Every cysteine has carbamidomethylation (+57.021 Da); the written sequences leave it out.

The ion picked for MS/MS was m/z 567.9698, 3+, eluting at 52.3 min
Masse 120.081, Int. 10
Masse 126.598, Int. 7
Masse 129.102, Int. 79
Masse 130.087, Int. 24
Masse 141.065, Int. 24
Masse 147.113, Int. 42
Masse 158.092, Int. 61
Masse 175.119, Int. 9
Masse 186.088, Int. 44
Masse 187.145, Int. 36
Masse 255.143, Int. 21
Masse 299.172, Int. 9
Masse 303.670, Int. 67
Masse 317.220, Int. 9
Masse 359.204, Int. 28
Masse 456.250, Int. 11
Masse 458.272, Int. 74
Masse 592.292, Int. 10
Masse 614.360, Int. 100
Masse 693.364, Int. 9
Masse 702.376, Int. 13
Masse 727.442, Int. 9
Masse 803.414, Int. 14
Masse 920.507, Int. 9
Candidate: NAINTGTVKEEIDAVK
Probability correct: 90%
Modifications: none
Chemical formula: C72H124N20O27
Calculated mass: 1700.8945 Da
Protein: Primosomal protein DnaI (dnaI, A0AAX1K212)
Location: 197-212
Protein's organism: Streptococcus mutans
Residues the ladder does not order: N1-A2, N4-K9, E10-D13, A14-V15
Marked peaks:
- 129.102: y1-H2O
- 130.087: y1-NH3
- 147.113: y1
- 158.092: a2
- 186.088: b2
- 299.172: b3
- 317.220: y3
- 693.364: y13-H2O++
- 702.376: y13++
- 803.414: y7

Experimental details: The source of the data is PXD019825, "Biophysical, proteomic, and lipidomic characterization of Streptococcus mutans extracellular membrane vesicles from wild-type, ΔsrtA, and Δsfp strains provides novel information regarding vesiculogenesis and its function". The sample material stems from Streptococcus mutans serotype C. Sample conditions: material: cytoplasmic membrane; medium: Terleckyj defined medium; genotype: wild type. Protease: trypsin. Mass spectrometer used: Q Exactive HF.